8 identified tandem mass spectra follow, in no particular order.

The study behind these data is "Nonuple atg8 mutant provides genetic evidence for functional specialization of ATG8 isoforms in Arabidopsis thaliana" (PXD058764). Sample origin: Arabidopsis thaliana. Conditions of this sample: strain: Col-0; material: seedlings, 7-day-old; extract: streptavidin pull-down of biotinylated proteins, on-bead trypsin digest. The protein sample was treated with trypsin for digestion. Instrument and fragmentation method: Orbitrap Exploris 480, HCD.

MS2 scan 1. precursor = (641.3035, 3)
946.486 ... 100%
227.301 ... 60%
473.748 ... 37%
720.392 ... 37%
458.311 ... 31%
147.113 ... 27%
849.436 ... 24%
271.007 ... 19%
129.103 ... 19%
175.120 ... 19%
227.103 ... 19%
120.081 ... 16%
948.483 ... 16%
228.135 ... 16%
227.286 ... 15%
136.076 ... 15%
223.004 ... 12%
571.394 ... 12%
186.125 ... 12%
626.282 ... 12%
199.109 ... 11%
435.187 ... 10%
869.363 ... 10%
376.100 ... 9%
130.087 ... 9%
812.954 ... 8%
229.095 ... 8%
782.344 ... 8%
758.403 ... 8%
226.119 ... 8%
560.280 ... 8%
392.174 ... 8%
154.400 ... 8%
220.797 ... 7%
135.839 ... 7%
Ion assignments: 175.120 [y1] | 199.109 [internal PE-CO] | 227.103 [internal PE] | 228.135 [b2] | 376.100 [internal PEC[+45.9877]] | 458.311 [y4] | 473.748 [y8^2] | 571.394 [y5] | 626.282 [b6-H2O] | 720.392 [y6] | 849.436 [y7] | 946.486 [y8]
First choice: VQEEGTSSSAPEC[+45.9877]IGILR
Posterior probability: 90%
PTMs: methylthio (MMTS) blocking on C13
Error: -1.8 ppm
Intensity explained: 50%
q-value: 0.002
Residues whose order the peaks leave open: V1-Q2, E3-A10, G15-L17

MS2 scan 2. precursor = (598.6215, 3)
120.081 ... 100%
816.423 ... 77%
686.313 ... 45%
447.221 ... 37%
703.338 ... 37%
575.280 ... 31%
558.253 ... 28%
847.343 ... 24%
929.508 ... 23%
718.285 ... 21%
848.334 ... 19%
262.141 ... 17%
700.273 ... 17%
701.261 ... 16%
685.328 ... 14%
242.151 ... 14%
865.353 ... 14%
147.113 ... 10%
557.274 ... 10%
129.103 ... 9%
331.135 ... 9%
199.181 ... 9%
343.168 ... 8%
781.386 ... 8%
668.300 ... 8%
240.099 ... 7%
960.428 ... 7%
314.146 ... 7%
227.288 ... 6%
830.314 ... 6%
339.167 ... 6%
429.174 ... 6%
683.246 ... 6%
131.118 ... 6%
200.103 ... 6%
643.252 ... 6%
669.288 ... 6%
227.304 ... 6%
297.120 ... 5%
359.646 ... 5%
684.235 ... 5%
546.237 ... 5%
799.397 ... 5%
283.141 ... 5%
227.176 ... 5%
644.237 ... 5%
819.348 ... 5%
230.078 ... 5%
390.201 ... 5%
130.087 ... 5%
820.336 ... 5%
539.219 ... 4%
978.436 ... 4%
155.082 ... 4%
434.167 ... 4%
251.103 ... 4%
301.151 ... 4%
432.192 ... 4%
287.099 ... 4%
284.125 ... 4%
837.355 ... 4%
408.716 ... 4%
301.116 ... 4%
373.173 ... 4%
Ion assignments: 120.081 [Imm-F] | 129.103 [y1-H2O] | 130.087 [y1-NH3] | 147.113 [y1] | 199.181 [internal IL-CO] | 200.103 [b2] | 227.176 [internal IL] | 230.078 [internal ND] | 242.151 [internal LQ] | 262.141 [y2] | 283.141 [b3-H2O] | 284.125 [b3-NH3] | 287.099 [internal NDG] | 301.116 [internal GQD] | 301.151 [b3] | 314.146 [internal QQG] | 343.168 [y6-H2O^2] | 373.173 [y3-NH3] | 390.201 [y3] | 408.716 [y7^2] | 429.174 [internal QGQD] | 432.192 [b4] | 434.167 [internal NDGF] | 447.221 [y4] | 546.237 [b5] | 557.274 [y5-H2O] | 558.253 [y5-NH3] | 575.280 [y5] | 643.252 [b6-H2O] | 644.237 [b6-NH3] | 685.328 [y6-H2O] | 686.313 [y6-NH3] | 700.273 [b7-H2O] | 701.261 [b7-NH3] | 703.338 [y6] | 718.285 [b7] | 799.397 [y7-NH3] | 816.423 [y7] | 837.355 [a8] | 847.343 [b8-H2O] | 848.334 [b8-NH3] | 865.353 [b8] | 929.508 [y8] | 960.428 [b9-H2O] | 978.436 [b9]
First choice: QATMNDGFILQQGQDK
Posterior probability: 99%
PTMs: none
Error: +0.7 ppm
Intensity explained: 86%
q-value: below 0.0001
Residues whose order the peaks leave open: Q1-A2, D6-G7

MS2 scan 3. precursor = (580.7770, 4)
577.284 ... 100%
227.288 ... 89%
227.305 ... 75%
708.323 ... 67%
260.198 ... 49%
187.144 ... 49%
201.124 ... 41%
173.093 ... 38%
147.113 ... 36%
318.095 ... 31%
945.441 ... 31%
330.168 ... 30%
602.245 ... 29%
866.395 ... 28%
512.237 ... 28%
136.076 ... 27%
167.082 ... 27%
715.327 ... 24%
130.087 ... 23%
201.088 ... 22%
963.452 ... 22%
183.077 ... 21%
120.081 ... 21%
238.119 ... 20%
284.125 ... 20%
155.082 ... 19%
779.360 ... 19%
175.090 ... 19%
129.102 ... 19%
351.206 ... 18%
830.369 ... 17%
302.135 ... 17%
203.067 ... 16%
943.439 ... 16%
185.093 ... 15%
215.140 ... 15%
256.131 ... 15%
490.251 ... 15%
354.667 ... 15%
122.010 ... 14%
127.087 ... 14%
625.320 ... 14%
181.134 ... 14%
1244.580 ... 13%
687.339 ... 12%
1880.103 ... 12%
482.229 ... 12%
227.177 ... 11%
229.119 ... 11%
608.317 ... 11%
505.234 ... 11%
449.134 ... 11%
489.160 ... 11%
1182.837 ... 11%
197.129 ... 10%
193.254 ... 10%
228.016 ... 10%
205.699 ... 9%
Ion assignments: 129.102 [y1-H2O] | 130.087 [y1-NH3] | 147.113 [y1] | 167.082 [internal PS-H2O] | 173.093 [a2] | 183.077 [b2-H2O] | 185.093 [internal PS] | 187.144 [internal TL-CO] | 197.129 [internal TL-H2O] | 201.088 [b2] | 201.124 [internal LD-CO] | 203.067 [internal SD] | 215.140 [internal TL] | 227.177 [internal IL] | 229.119 [internal LD] | 238.119 [internal PSA-H2O] | 256.131 [internal PSA] | 260.198 [y2] | 284.125 [b3-H2O] | 302.135 [b3] | 318.095 [internal SDD] | 330.168 [internal TLD] | 354.667 [y6^2] | 449.134 [internal MSDD] | 482.229 [y9^2] | 489.160 [internal TTHC[+45.9877]] | 490.251 [y4] | 512.237 [b5-H2O] | 577.284 [y5] | 625.320 [b6-H2O] | 708.323 [y6] | 779.360 [y7] | 866.395 [y8] | 945.441 [y9-H2O] | 963.452 [y9] | 1244.580 [b11]
First choice: EATLDILTTHC[+45.9877]IPSAMSDDLK
Posterior probability: 99%
PTMs: methylthio (MMTS) blocking on C11
Error: -0.3 ppm
Intensity explained: 66%
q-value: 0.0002
Residues whose order the peaks leave open: E1-A2, L4-C11

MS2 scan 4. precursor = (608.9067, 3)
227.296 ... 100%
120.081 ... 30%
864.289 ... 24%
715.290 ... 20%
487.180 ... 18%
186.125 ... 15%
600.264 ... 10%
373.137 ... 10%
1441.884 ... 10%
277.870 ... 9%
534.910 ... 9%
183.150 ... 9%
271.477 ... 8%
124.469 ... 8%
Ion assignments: 120.081 [Imm-F] | 373.137 [b4] | 487.180 [y3] | 600.264 [y4] | 715.290 [y5] | 864.289 [y6]
First choice: GDEAFQAEIC[+45.9877]DIYC[+45.9877]R
Posterior probability: 90%
PTMs: methylthio (MMTS) blocking on C10 and methylthio (MMTS) blocking on C14
Error: -0.2 ppm
Intensity explained: 40%
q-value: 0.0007
Residues whose order the peaks leave open: G1-A4, F5-I9, Y13-R15

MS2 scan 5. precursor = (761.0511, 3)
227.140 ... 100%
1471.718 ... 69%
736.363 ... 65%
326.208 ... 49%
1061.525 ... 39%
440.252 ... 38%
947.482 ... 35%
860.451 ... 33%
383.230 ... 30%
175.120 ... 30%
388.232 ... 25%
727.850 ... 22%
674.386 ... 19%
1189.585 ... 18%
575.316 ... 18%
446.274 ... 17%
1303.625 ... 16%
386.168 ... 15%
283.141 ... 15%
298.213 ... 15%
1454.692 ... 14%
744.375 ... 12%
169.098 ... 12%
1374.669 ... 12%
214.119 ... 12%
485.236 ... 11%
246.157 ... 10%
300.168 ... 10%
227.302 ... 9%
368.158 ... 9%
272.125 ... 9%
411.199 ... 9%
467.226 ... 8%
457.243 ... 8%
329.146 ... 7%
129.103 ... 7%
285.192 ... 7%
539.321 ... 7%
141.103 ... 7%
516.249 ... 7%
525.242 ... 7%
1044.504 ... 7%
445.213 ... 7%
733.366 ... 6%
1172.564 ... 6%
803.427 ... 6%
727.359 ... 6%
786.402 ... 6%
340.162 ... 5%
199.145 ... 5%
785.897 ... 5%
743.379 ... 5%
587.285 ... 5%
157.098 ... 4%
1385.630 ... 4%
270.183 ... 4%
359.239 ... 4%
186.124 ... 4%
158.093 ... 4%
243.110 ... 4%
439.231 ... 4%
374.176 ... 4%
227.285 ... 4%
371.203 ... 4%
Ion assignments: 129.103 [internal VG-CO] | 141.103 [internal PA-CO] | 157.098 [internal VG] | 158.093 [y1-NH3] | 169.098 [internal PA] | 175.120 [y1] | 199.145 [a2] | 214.119 [internal VGG] | 227.140 [b2] | 243.110 [internal NQ] | 246.157 [y2] | 270.183 [internal LVG] | 272.125 [internal VGD] | 283.141 [internal PAN] | 298.213 [a3] | 326.208 [b3] | 329.146 [internal GVGD] | 359.239 [y3] | 383.230 [b4] | 411.199 [internal PANQ] | 440.252 [b5] | 446.274 [y4] | 525.242 [internal PANQN] | 539.321 [b6] | 575.316 [y5] | 674.386 [y6] | 727.359 [y14-H2O^2] | 727.850 [y14-NH3^2] | 736.363 [y14^2] | 785.897 [y15^2] | 786.402 [y7-NH3] | 803.427 [y7] | 860.451 [y8] | 947.482 [y9] | 1044.504 [y10-NH3] | 1061.525 [y10] | 1172.564 [y11-NH3] | 1189.585 [y11] | 1303.625 [y12] | 1374.669 [y13] | 1454.692 [y14-NH3] | 1471.718 [y14]
First choice: [+42.0106]-ALVGGVGDVPANQNSGEVESLAR
Posterior probability: 99%
PTMs: acetylation on the N-terminus
Error: -1.4 ppm
Intensity explained: 82%
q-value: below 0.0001
Residues whose order the peaks leave open: A1-L2, G7-D8

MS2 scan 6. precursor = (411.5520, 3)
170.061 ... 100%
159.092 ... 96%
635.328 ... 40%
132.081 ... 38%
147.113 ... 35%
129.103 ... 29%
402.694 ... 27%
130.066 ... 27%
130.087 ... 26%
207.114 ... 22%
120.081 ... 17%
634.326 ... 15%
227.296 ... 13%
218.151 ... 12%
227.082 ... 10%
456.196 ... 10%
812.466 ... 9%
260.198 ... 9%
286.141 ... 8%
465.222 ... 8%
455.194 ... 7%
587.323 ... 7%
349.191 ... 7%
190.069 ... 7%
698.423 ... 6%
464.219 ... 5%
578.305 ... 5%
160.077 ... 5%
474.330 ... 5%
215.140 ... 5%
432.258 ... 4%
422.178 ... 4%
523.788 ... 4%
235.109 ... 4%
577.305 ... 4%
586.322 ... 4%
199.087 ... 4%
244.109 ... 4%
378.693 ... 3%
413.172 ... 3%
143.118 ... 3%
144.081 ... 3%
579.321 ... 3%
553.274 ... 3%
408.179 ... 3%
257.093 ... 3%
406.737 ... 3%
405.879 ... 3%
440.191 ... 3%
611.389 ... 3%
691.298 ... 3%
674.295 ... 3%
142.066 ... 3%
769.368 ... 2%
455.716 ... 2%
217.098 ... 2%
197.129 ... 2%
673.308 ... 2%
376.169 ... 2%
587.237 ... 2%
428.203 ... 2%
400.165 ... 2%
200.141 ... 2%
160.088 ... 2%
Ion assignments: 120.081 [Imm-F] | 129.103 [y1-H2O] | 130.087 [y1-NH3] | 147.113 [y1] | 159.092 [Imm-W] | 260.198 [y2] | 405.879 [precursor-NH3^3] | 406.737 [y7^2] | 422.178 [b7-NH3^2] | 440.191 [internal NSHT] | 474.330 [y4] | 523.788 [y9^2] | 611.389 [y5] | 698.423 [y6] | 812.466 [y7]
First choice: WSFNSHTILK
Posterior probability: 99%
PTMs: none
Error: -0.6 ppm
Intensity explained: 35%
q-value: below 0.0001
Residues whose order the peaks leave open: S2-F3, T7-I8

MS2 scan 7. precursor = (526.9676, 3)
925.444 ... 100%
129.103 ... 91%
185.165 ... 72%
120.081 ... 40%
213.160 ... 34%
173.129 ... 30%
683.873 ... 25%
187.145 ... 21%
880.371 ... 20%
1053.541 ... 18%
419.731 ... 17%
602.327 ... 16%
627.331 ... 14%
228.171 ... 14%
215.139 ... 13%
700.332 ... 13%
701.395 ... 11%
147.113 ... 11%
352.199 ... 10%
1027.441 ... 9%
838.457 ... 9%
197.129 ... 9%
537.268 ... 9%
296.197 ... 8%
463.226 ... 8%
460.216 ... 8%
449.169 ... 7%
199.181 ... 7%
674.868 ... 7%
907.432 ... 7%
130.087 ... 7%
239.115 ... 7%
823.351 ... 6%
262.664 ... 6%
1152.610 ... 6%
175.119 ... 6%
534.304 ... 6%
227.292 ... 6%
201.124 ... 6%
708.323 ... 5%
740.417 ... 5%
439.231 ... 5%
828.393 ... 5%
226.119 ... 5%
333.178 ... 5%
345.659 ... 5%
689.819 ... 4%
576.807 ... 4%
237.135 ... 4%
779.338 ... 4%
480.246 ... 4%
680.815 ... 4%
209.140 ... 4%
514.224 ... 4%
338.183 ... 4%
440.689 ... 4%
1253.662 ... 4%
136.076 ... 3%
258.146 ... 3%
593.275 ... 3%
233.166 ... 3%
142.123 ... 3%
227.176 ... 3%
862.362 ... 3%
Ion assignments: 120.081 [Imm-F] | 129.103 [y1-H2O] | 130.087 [y1-NH3] | 136.076 [Imm-Y] | 147.113 [y1] | 173.129 [internal TV-CO] | 185.165 [a2] | 187.145 [internal LT-CO] | 197.129 [internal LT-H2O] | 199.181 [internal LL-CO] | 201.124 [internal TV] | 213.160 [b2] | 215.139 [internal LT] | 226.119 [internal PQ] | 227.176 [internal LL] | 228.171 [internal VK] | 258.146 [y2-H2O] | 333.178 [y3] | 463.226 [y8^2] | 480.246 [y4] | 537.268 [y5] | 576.807 [y10^2] | 593.275 [internal PQYGF] | 627.331 [y11^2] | 674.868 [y12-H2O^2] | 683.873 [y12^2] | 700.332 [y6] | 740.417 [y13^2] | 828.393 [y7] | 907.432 [y8-H2O] | 925.444 [y8] | 1053.541 [y9] | 1152.610 [y10] | 1253.662 [y11]
First choice: VLLTVKPQYGFGEK
Posterior probability: 99%
PTMs: none
Error: -0.5 ppm
Intensity explained: 74%
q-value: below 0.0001
Residues whose order the peaks leave open: G12-E13

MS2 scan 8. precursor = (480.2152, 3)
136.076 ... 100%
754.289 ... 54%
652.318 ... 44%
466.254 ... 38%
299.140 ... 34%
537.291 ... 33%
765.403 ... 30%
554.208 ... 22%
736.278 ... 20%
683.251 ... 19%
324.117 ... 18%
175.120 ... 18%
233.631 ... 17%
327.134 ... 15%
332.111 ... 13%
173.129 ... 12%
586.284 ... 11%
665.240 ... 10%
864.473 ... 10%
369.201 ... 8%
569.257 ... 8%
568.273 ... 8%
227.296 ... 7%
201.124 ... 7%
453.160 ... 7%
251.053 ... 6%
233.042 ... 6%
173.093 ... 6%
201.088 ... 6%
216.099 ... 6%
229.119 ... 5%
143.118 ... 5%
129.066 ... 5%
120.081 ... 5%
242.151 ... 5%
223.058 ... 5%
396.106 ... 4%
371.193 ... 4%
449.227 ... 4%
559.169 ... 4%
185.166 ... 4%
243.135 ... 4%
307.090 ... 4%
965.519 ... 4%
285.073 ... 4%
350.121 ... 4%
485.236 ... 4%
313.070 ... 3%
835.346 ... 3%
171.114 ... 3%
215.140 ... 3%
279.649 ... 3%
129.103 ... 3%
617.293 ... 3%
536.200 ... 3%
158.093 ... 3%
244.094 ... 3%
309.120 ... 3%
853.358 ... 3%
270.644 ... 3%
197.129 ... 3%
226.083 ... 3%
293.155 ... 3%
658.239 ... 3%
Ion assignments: 129.066 [b2] | 158.093 [y1-NH3] | 175.120 [y1] | 242.151 [b3] | 307.090 [y2-NH3] | 324.117 [y2] | 371.193 [b4] | 453.160 [y3] | 485.236 [b5] | 536.200 [y4-H2O] | 554.208 [y4] | 568.273 [b6-H2O] | 569.257 [b6-NH3] | 586.284 [b6] | 665.240 [y5-H2O] | 683.251 [y5] | 736.278 [y6-H2O] | 754.289 [y6] | 835.346 [y7-H2O] | 853.358 [y7]
First choice: AGLENTVAETEC[+45.9877]R
Posterior probability: 99%
PTMs: methylthio (MMTS) blocking on C12
Error: +0.7 ppm
Intensity explained: 32%
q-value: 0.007
Residues whose order the peaks leave open: A1-G2